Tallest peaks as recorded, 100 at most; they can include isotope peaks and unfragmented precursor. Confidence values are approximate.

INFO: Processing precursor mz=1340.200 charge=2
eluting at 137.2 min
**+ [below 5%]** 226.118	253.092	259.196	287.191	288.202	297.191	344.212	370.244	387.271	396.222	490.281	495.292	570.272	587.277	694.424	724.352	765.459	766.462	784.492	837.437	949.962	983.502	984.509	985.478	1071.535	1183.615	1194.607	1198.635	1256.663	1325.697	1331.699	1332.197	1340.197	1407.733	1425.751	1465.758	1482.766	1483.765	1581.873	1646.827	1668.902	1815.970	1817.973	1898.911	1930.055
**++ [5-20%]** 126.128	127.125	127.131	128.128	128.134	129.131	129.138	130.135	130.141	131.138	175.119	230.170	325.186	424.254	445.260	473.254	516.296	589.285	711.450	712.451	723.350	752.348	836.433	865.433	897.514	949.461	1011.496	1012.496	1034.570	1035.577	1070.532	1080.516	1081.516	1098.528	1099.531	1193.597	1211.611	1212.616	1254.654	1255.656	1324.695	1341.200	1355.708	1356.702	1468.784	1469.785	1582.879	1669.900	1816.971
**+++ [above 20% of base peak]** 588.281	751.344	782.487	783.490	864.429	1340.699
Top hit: [TMT6plex]-GGEDYIFSLLTGYHDAPAGVVLR, near certain
Calculated monoisotopic mass: 2678.3907 Da
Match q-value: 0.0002
Protein's organism: Drosophila melanogaster
Precursor neutral mass: 2678.385 Da
Order taken from the database: P17-V20
Labelled peaks: 588.28 b4, 782.49 y8, 783.49 y8 M+1, 751.34 b5, 864.43 b6, 589.29 b4 M+1, 752.35 b5 M+1, 127.13 tag reporter, 711.45 y7, 175.12 y1, 1098.53 b8, 1011.50 b7, 836.43 a6, 129.14 tag reporter, 865.43 b6 M+1, 473.25 b3, 230.17 cleaved tag, 131.14 tag reporter, 128.13 tag reporter, 129.13 tag reporter, 1254.65 y12, 130.14 tag reporter, 130.14 tag reporter, 128.13 tag reporter, 1356.70 y13 M+1, 1355.71 y13, 1099.53 b8 M+1, 445.26 a3, 897.51 y9, 712.45 y7 M+1, 723.35 a5, 1080.52 b8-18, 126.13 tag reporter, 1816.97 y17 M+1, 1255.66 y12 M+1, 1324.70 b10, 1468.78 y14, 1012.50 b7 M+1, 127.13 tag reporter, 1034.57 y10, 1212.62 b9 M+1, 1193.60 b9-18, 1469.79 y14 M+1, 1211.61 b9, 1081.52 b8-18 M+1, 325.19 int(PAGV), 1070.53 a8, 1035.58 y10 M+1, 949.46 b15^2, 424.25 int(PAGVV), 949.96 b15^2 M+1, 784.49 y8 M+2, 983.50 a7, 287.19 b1, 344.21 b2, 1815.97 y17, 1325.70 b10 M+1, 837.44 a6 M+1, 1668.90 y16, 253.09 int(HD), 1340.20 parent^2, 1817.97 y17 M+2, 1483.77 b12 M+1, 1071.54 a8 M+1, 1482.77 b12, 259.20 a1, 1194.61 b9-18 M+1, 984.51 a7 M+1, 387.27 y3, 694.42 y7-17, 1425.75 b11, 288.20 y2, 570.27 b4-18, 765.46 y8-17, 226.12 int(PAG), 724.35 a5 M+1, 1183.62 a9, 766.46 y8-17 M+1, 1581.87 y15, 1407.73 b11-18, 370.24 y3-17, 1256.66 y12 M+2

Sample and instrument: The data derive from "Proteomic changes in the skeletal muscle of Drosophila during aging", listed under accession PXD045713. In terms of species, the sample is from Drosophila melanogaster. The sample: run type: fraction series; strain: w1118; material: thorax (skeletal muscle), male; mixed conditions: age 1 week and 8 weeks; fraction: 1. Proteins were proteolysed with trypsin. The fragmentation method was HCD, and the measurements were made on Orbitrap Fusion.